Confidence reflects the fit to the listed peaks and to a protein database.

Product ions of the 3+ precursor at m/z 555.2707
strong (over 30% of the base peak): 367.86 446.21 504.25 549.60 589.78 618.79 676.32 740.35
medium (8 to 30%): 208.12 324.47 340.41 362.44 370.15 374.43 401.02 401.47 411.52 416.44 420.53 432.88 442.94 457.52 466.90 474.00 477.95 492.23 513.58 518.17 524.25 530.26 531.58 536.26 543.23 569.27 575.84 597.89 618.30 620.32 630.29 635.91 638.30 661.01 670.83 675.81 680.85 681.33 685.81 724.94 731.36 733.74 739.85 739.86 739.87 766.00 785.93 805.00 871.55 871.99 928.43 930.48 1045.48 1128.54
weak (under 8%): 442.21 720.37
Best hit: ANKDGSGDGNKKSVTEG - very likely, 90%
Mods: none; Theoretical neutral mass: 1662.7809 Da; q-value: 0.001; Taxon: Mus musculus; Observed mass: 1662.790 Da
Peak annotations: 492.23 y5, 549.60 precursor-NH3 3+, 589.78 y12 2+, 618.30 y13 2+, 620.32 y6, 630.29 b7, 670.83 b14-H2O 2+, 675.81 y14 2+, 731.36 y15-NH3 2+, 739.86 y15 2+

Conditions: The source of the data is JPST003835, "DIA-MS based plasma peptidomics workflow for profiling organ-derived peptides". The sample was sourced from Mus musculus. Conditions of this sample: material: liver; extract: endogenous peptide extract. Proteolytic digestion was not part of the sample preparation. The mass spectrometer was timsTOF HT.